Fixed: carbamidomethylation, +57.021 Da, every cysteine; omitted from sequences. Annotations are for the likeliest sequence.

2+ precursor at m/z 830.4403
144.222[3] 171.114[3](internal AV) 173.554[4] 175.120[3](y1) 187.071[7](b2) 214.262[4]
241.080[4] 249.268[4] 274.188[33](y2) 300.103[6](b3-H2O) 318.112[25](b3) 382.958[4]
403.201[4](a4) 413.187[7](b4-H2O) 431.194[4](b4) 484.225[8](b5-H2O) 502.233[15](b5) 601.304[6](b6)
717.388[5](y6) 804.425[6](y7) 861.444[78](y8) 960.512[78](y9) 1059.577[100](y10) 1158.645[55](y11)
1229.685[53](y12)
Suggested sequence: EGMIAVVVGSITNDVR
Confidence in the match: very strong
Modifications: none
Formula: C70H122N20O24S
Calculated monoisotopic mass: 1658.8662 Da
Cleavages seen: 11 of 15
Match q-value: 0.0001
Taxon: Trichoplusia ni
Measured neutral mass: 1658.866 Da
Order not fixed by the main ion series: E1-G2, I11-D14

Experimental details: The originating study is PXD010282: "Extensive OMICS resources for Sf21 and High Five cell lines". Organisms in this study: Spodoptera frugiperda and Trichoplusia ni. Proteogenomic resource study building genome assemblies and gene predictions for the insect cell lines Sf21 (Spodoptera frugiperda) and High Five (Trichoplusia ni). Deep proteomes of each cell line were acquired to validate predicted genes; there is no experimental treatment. Sample conditions: strain: High Five; material: cells; extract: tryptic peptides, high pH reversed-phase prefractionated; method: MaxQuant Andromeda peak list, HCD FTMS. The digestion used trypsin. Note that fragments of known charge are reported as if singly charged.